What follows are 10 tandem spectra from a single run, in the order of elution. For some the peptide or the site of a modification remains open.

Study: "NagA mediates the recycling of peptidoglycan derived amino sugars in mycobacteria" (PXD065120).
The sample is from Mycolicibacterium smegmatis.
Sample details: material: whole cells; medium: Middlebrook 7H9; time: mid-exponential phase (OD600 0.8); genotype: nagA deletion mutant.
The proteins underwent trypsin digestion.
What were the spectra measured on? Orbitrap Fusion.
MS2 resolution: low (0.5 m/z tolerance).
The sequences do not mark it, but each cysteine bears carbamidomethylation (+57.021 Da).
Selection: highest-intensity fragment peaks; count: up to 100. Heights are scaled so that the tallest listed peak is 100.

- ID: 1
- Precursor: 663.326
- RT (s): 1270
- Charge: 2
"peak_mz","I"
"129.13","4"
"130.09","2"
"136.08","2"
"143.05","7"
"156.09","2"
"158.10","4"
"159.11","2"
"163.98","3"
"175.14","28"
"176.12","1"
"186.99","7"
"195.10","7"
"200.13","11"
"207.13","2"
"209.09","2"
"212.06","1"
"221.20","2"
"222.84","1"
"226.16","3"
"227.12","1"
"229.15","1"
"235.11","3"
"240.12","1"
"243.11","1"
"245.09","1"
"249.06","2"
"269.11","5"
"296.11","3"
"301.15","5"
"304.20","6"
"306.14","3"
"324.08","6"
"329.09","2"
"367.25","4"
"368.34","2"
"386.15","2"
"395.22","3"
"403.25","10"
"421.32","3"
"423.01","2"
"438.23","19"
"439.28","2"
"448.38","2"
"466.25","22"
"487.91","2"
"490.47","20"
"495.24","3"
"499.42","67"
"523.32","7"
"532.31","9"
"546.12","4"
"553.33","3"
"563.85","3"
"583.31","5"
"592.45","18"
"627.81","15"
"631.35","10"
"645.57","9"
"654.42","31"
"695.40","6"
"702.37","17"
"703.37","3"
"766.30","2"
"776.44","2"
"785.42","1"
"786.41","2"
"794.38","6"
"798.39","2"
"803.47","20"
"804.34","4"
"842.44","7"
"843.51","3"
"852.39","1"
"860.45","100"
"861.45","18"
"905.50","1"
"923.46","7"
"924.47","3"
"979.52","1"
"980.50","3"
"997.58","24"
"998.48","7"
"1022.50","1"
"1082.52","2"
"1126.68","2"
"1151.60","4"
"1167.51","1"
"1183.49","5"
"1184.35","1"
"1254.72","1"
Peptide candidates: {"AAGEHGTAVEVER": "99%"}
Matched intensity: 79%; Protein: N-carbamoyl-L-amino acid hydrolase (MSMEG_1180, A0QRN4); Organism: Mycolicibacterium smegmatis; Measured neutral mass: 1324.637 Da; Residues the ladder does not order: none
Annotation: b2 = 143.05, y1-NH3 = 158.10, y1 = 175.14, b3 = 200.13, a4 = 301.15, y2 = 304.20, b4 = 329.09, y3 = 403.25, a5 = 438.23, b5 = 466.25, y9-H2O++ = 490.47, a6 = 495.24, y9++ = 499.42, b6 = 523.32, y4 = 532.31, y10++ = 563.85, y11++ = 592.45, y12++ = 627.81, y5 = 631.35, p-H2O++ = 654.42, b8 = 695.40, y6 = 702.37, y6 iso1 = 703.37, b9-H2O = 776.44, b9 = 794.38, y7 = 803.47, y7 iso1 = 804.34, y8-H2O = 842.44, y8 = 860.45, y8 iso1 = 861.45, b10 = 923.46, b10 iso1 = 924.47, y9-NH3 = 980.50, y9 = 997.58, y9 iso1 = 998.48, b11 = 1022.50, b12 = 1151.60

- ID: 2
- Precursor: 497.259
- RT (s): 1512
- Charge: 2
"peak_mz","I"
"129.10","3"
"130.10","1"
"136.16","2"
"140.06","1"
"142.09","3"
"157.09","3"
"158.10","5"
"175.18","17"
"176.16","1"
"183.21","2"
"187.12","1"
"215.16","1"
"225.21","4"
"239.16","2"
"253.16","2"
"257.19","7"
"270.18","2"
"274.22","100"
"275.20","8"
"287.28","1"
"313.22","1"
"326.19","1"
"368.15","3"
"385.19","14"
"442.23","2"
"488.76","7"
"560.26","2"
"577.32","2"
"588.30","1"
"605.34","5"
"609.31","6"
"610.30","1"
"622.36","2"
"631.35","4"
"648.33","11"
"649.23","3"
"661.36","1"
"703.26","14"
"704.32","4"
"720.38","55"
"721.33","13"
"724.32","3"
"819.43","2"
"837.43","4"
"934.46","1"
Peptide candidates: {"RLDGYDVR": "99%"}
Matched intensity: 81%; Protein: Methionine--tRNA ligase (metG, I7FSA8); Organism: Mycolicibacterium smegmatis; Measured neutral mass: 992.503 Da; Residues the ladder does not order: none
Annotation: a1 = 129.10, y1-H2O = 157.09, y1-NH3 = 158.10, y1 = 175.18, b2-NH3 = 253.16, y2-NH3 = 257.19, b2 = 270.18, y2 = 274.22, b3-NH3 = 368.15, b3 = 385.19, b4 = 442.23, a5 = 577.32, b5 = 605.34, y5 = 609.31, y5 iso1 = 610.30, b6-NH3 = 703.26, b6-NH3 iso1 = 704.32, b6 = 720.38, b6 iso1 = 721.33, y6 = 724.32, y7 = 837.43

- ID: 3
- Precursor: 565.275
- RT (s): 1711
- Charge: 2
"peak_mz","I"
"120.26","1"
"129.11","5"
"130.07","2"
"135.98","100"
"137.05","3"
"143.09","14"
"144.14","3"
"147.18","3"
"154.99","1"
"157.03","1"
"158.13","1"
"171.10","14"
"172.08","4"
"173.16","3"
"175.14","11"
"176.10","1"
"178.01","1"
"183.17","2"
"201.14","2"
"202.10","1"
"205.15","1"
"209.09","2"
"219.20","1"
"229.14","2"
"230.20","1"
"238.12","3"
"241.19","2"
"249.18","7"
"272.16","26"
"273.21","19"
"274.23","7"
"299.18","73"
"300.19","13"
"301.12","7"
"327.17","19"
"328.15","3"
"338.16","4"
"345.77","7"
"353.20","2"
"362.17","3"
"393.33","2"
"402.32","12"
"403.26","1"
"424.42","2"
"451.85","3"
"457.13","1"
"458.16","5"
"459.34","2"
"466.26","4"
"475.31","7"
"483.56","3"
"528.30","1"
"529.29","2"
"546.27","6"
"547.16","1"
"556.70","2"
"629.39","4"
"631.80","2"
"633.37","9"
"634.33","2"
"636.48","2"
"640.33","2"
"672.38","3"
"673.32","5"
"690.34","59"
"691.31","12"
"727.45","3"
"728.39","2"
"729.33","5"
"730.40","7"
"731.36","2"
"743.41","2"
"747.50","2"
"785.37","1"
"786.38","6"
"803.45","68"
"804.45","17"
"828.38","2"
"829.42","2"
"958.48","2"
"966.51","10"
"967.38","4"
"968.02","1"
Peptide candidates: {"YYLGSAHYR": "99%"}
Matched intensity: 52%; Protein: Cysteine--tRNA ligase (cysS, A0R558); Organism: Mycolicibacterium smegmatis; Measured neutral mass: 1128.535 Da; Residues the ladder does not order: none
Annotation: y1 = 175.14, a2 = 299.18, b2 = 327.17, y2 = 338.16, y6++ = 345.77, y7++ = 402.32, y3-NH3 = 458.16, y3-NH3 iso1 = 459.34, y3 = 475.31, y4 = 546.27, y4 iso1 = 547.16, y5 = 633.37, y5 iso1 = 634.33, y6-H2O = 672.38, y6-NH3 = 673.32, y6 = 690.34, y6 iso1 = 691.31, y7-NH3 = 786.38, y7 = 803.45, y7 iso1 = 804.45, y8 = 966.51, y8 iso1 = 967.38

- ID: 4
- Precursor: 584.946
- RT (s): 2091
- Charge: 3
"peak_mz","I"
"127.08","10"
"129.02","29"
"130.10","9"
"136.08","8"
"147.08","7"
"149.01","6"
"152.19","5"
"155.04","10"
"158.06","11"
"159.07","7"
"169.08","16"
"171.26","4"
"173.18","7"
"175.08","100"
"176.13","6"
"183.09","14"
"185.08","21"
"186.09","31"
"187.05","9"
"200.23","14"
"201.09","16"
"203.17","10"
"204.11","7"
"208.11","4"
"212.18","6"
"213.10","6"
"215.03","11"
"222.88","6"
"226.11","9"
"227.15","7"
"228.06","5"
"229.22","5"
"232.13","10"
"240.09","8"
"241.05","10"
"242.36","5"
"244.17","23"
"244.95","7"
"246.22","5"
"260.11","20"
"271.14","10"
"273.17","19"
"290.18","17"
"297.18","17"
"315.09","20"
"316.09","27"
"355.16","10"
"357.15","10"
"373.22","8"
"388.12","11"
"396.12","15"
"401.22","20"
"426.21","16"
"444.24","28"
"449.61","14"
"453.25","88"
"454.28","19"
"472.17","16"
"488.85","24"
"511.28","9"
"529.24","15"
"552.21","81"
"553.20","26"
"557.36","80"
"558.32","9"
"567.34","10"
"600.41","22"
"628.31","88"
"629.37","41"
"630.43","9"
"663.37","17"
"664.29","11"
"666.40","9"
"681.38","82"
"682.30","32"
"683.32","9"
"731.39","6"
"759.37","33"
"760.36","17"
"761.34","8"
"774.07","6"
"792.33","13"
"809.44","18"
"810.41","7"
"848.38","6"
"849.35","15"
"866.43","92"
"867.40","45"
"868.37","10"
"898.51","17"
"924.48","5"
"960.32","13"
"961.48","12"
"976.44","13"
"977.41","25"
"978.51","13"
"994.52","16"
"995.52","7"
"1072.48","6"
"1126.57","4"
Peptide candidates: {"KDEAIAMQGQEVYDR": "99%"}
Matched intensity: 61%; Protein: Methoxy mycolic acid synthase 1 (MSMEG_0913, A0QQX8); Organism: Mycolicibacterium smegmatis; Measured neutral mass: 1751.816 Da; Residues the ladder does not order: K1-D2
Annotation: Imm-Y = 136.08, y1 = 175.08, b4++ = 222.88, b2-H2O = 226.11, b2 = 244.17, y2-NH3 = 273.17, y2 = 290.18, b3-H2O = 355.16, b3 = 373.22, b4-H2O = 426.21, b4 or b8++ = 444.24, y3 = 453.25, y3 iso1 = 454.28, y4 = 552.21, y4 iso1 = 553.20, b5 = 557.36, b5 iso1 = 558.32, a6 = 600.41, b6 = 628.31, b6 iso1 = 629.37, y5-H2O = 663.37, y5 = 681.38, y5 iso1 = 682.30, b7 = 759.37, b7 iso1 = 760.36, y6-NH3 = 792.33, y6 = 809.44, y6 iso1 = 810.41, y7-H2O = 848.38, y7 = 866.43, y7 iso1 = 867.40, y8-NH3 = 977.41, y8-NH3 iso1 = 978.51, y8 = 994.52, y8 iso1 = 995.52, b10 = 1072.48

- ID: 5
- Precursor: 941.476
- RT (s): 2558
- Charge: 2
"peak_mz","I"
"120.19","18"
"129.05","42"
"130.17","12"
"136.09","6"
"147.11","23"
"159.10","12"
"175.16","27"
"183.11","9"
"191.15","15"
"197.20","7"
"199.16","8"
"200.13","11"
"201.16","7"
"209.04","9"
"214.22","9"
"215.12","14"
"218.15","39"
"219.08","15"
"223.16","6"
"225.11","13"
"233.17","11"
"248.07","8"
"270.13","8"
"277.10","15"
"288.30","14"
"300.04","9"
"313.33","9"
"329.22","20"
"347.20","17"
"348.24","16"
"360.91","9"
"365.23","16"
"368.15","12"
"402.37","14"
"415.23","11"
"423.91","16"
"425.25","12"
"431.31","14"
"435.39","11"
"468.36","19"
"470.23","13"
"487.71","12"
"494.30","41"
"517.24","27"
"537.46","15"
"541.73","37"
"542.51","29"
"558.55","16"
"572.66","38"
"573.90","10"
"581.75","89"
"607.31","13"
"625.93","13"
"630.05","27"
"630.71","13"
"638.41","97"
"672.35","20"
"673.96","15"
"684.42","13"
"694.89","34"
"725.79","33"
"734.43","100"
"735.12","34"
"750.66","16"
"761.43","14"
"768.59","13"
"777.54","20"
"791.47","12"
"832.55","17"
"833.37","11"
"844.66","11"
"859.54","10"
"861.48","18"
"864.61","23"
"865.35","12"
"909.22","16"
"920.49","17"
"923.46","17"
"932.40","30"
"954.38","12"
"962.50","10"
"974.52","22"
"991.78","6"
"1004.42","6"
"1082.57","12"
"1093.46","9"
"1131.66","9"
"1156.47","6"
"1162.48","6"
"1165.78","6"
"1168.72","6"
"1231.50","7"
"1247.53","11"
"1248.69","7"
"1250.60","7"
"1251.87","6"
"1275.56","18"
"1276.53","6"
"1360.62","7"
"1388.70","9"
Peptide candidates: {"EIGDPNGRDHALIFEAK": "99%"}
Matched intensity: 40%; Protein: NADH:flavin oxidoreductase/nadh oxidase (MSMEI_6426, I7GB82); Organism: Mycolicibacterium smegmatis; Measured neutral mass: 1880.937 Da; Residues the ladder does not order: E1-G3, P5-D9
Annotation: Imm-F = 120.19, y1-H2O = 129.05, y1 = 147.11, y2-H2O = 200.13, a2 = 215.12, y2 = 218.15, b2-H2O = 225.11, b3 = 300.04, y3-H2O = 329.22, y3 = 347.20, b4 = 415.23, y4 = 494.30, b11++ = 581.75, y5 = 607.31, b12++ = 638.41, b13++ = 694.89, y13++ = 734.43, y7 = 791.47, p-H2O++ = 932.40, b9 = 954.38, b11 = 1162.48, b12 = 1275.56, b12 iso1 = 1276.53, a13 = 1360.62, b13 = 1388.70

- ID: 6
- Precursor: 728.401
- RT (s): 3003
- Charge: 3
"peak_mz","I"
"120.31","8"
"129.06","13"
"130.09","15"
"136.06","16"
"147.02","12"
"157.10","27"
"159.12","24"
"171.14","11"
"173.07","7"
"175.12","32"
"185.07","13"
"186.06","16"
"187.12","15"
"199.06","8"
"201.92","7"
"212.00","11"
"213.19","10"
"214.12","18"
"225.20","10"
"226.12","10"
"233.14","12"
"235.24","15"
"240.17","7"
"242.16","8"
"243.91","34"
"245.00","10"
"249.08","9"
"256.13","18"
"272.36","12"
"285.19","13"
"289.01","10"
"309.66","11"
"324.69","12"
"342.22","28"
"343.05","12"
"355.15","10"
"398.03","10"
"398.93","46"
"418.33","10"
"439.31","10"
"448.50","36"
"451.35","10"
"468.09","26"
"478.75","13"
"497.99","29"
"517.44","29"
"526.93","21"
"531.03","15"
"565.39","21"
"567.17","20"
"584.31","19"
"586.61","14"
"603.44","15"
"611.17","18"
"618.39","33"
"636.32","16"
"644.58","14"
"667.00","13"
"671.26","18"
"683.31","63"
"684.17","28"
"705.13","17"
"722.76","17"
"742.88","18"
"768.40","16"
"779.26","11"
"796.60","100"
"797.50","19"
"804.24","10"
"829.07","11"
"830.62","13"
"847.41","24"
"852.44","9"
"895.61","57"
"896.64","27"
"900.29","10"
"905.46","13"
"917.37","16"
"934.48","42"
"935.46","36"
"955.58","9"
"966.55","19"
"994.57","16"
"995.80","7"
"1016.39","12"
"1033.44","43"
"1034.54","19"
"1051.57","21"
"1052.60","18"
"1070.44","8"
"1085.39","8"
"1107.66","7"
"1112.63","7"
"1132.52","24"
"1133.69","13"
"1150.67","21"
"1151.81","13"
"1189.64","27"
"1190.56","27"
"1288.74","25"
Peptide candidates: {"RGVAEAVLVVGVVSNDSNNKR": "99%"}
Matched intensity: 49%; Protein: Probable cytosol aminopeptidase (pepA, A0R069); Organism: Mycolicibacterium smegmatis; Measured neutral mass: 2182.181 Da; Residues the ladder does not order: R1-G2, V3-A6, N15-D16, S17-K20
Annotation: y1-H2O or b3++ = 157.10, y1 = 175.12, b2 = 214.12, a3 or y2-H2O = 285.19, y5++ = 309.66, b7++ = 342.22, b8++ = 398.93, b9++ = 448.50, b10++ = 497.99, y9++ or b11-H2O++ = 517.44, b6 = 584.31, y5 = 618.39, b7 = 683.31, b7 iso1 = 684.17, p-H2O+++ = 722.76, b8 = 796.60, b8 iso1 = 797.50, y7 = 847.41, b9 = 895.61, b9 iso1 = 896.64, y8 = 934.48, b10 = 994.57, y9 = 1033.44, y9 iso1 = 1034.54, b11 = 1051.57, y10 = 1132.52, y10 iso1 = 1133.69, b12 = 1150.67, b12 iso1 = 1151.81, y11 = 1189.64, y12 = 1288.74

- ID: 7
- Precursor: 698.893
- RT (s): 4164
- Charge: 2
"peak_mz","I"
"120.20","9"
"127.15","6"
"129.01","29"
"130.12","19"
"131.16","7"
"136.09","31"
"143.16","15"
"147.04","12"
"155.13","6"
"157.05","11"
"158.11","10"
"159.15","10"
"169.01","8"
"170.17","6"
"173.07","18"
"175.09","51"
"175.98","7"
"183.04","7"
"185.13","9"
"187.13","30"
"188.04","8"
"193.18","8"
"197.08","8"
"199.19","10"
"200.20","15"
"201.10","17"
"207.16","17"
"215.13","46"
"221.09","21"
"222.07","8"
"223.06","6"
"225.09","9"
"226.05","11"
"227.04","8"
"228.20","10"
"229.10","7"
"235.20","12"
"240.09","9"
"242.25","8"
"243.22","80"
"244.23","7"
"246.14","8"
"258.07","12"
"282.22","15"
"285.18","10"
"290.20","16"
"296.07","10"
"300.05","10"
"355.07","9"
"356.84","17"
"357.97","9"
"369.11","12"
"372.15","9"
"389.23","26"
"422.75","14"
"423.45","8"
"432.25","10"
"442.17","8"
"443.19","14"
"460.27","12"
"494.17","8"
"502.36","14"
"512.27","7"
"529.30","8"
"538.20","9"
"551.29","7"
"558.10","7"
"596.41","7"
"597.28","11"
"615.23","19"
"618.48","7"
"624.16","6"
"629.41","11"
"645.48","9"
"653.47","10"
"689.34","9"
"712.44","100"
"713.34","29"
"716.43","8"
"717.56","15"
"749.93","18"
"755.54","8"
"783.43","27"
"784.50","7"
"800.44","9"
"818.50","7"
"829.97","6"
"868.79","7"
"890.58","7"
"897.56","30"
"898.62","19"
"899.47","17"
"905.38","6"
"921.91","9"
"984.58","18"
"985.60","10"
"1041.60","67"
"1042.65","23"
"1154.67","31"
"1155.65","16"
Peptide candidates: {"LELGSNAPLIVDR": "99%"}
Matched intensity: 44%; Protein: Aldehyde Dehydrogenase (MSMEI_2110, I7FAK0); Organism: Mycolicibacterium smegmatis; Measured neutral mass: 1395.771 Da; Residues the ladder does not order: L1-E2, P8-L9
Annotation: y1 = 175.09, a2 = 215.13, b2-H2O = 225.09, b2 = 243.22, y2 = 290.20, y6++ = 356.84, y3 = 389.23, y4 = 502.36, y10-H2O++ = 512.27, b6-H2O = 596.41, b6-NH3 = 597.28, y6 = 712.44, y6 iso1 = 713.34, y7 = 783.43, y7 iso1 = 784.50, y8 = 897.56, y8 iso1 = 898.62, y9 = 984.58, y9 iso1 = 985.60, y10 = 1041.60, y10 iso1 = 1042.65, y11 = 1154.67, y11 iso1 = 1155.65

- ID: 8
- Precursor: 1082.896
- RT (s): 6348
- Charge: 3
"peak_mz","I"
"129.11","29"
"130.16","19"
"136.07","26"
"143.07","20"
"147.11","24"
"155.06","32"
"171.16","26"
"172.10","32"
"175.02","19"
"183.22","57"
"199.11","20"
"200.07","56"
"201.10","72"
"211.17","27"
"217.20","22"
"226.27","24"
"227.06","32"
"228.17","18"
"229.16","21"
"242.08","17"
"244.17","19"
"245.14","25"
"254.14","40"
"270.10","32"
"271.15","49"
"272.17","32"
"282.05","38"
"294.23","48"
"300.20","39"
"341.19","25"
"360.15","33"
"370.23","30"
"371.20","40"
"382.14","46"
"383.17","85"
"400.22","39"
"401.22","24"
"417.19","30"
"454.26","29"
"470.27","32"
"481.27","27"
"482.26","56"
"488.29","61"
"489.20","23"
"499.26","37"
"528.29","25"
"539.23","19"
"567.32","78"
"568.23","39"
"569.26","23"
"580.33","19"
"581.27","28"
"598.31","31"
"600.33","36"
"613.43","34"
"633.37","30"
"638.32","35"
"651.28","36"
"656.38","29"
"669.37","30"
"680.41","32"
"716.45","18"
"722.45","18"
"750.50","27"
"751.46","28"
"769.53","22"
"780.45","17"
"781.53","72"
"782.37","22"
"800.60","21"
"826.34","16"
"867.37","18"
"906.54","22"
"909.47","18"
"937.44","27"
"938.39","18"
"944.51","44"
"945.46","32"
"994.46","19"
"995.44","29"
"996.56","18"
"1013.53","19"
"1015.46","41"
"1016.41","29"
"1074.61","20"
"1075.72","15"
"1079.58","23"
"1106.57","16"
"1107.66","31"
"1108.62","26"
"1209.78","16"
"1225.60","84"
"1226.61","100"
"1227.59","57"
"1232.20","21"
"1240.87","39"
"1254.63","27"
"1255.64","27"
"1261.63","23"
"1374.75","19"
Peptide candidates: {"QAAEVVGIPFDKYSQAGLFPIAYTIGTDFK": "99%"}
Matched intensity: 39%; Protein: Nitroreductase (MSMEI_1596, I7G631); Organism: Mycolicibacterium smegmatis; Measured neutral mass: 3245.666 Da; Residues the ladder does not order: Q1-A2, G7-F19, P20-I21, G26-D28
Annotation: y1-H2O = 129.11, Imm-Y = 136.07, y1 = 147.11, a2 = 172.10, b2 = 200.07, b3-NH3 = 254.14, b3 = 271.15, y2 = 294.23, b4-NH3 = 383.17, b4 = 400.22, b5-H2O = 481.27, b5-NH3 = 482.26, b5 = 499.26, y5 = 567.32, y5 iso1 = 568.23, b6-H2O = 580.33, b6-NH3 = 581.27, b6 = 598.31, y11++ = 613.43, b7-NH3 = 638.32, y6 = 680.41, b8-H2O = 750.50, b8-NH3 = 751.46, y7 = 781.53, y7 iso1 = 782.37, y8 = 944.51, y8 iso1 = 945.46, y9 = 1015.46, y9 iso1 = 1016.41, y11 = 1225.60, y25++ = 1374.75

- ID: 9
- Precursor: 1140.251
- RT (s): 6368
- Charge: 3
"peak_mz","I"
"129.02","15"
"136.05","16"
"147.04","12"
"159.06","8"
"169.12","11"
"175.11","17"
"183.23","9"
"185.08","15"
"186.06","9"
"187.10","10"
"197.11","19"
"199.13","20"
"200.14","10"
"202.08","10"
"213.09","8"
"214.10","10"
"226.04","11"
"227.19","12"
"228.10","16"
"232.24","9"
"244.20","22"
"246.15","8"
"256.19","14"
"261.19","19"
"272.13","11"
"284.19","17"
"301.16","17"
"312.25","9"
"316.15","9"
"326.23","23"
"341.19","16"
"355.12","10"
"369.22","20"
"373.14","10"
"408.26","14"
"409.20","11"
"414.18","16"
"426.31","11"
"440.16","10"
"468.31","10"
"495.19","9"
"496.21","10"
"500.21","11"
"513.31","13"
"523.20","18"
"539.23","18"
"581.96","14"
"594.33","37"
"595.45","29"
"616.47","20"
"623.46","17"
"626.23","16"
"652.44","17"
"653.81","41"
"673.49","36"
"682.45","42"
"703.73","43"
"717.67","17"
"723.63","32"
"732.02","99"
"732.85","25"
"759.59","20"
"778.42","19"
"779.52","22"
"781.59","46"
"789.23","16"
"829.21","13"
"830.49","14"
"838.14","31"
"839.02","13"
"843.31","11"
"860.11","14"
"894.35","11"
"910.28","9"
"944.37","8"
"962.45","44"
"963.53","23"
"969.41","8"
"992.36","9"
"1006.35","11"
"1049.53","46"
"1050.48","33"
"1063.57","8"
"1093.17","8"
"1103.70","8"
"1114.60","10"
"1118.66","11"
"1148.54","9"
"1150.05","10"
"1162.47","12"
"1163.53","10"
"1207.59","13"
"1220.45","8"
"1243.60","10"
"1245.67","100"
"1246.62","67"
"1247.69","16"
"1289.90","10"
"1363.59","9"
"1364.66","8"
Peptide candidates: {"GVPEHGDEIDLSNVVLIIGSEPVSPSAIADFNK": "99%"}
Matched intensity: 41%; Protein: Acyl-AMP synthetase (MSMEI_3384, I7G1Y7); Organism: Mycolicibacterium smegmatis; Measured neutral mass: 3417.731 Da; Residues the ladder does not order: G1-L11, S12-N13, I17-E21, P25-S26, A27-I28
Annotation: y1 = 147.04, y2-NH3 = 244.20, y2 = 261.19, y3 = 408.26, y4 = 523.20, b11++ = 581.96, y5 = 594.33, y12++ = 623.46, b13++ = 682.45, b14++ = 732.02, y7 = 778.42, b15++ = 781.59, b16++ = 838.14, y9-H2O = 944.37, y9 = 962.45, y9 iso1 = 963.53, y10 = 1049.53, y10 iso1 = 1050.48, y11 = 1148.54, b11 = 1162.47, b11 iso1 = 1163.53, y12 = 1245.67, y12 iso1 = 1246.62, b13 = 1363.59, b13 iso1 = 1364.66

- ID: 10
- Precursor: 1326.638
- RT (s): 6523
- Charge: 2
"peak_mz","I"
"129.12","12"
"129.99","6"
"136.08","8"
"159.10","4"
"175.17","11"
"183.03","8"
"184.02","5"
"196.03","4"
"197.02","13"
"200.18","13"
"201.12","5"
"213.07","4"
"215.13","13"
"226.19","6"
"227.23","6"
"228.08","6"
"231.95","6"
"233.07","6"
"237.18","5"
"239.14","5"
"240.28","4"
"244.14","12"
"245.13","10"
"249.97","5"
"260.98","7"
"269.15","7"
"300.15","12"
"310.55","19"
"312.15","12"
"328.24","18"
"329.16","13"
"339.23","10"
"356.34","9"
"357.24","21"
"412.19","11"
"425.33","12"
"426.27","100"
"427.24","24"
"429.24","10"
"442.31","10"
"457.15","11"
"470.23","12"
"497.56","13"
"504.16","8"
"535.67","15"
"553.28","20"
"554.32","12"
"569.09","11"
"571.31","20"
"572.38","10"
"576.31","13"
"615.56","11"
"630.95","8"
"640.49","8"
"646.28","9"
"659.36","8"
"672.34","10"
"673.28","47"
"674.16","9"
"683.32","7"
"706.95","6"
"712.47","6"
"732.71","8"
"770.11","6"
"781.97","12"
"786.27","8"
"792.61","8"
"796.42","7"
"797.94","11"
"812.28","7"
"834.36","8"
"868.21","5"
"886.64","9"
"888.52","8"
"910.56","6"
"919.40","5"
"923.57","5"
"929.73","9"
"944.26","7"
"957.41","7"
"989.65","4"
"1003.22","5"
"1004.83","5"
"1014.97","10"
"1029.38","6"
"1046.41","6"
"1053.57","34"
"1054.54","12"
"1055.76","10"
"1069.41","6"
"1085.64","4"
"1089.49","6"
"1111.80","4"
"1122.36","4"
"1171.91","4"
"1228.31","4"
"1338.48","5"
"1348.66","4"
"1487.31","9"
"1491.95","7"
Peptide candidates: {"ENLLTIMGPSDM(ox)FGELSIFDPGPR": "65%", "ENLLTIM(ox)GPSDMFGELSIFDPGPR": "25%"}
Protein: CRP-like cAMP-activated global transcriptional regulator (MSMEI_6029, I7GFH6); Organism: Mycolicibacterium smegmatis; Measured neutral mass: 2651.261 Da
Annotation for the first candidate: y1 = 175.17, b2-H2O = 226.19, b2-NH3 = 227.23, b2 = 244.14, y3-NH3 = 312.15, y3 or a3 = 329.16, b3-H2O = 339.23, b3 = 357.24, y4 = 426.27, y4 iso1 = 427.24, a4 = 442.31, b4 = 470.23, b5-H2O = 553.28, b5 = 571.31, y8 = 888.52, y17++ = 919.40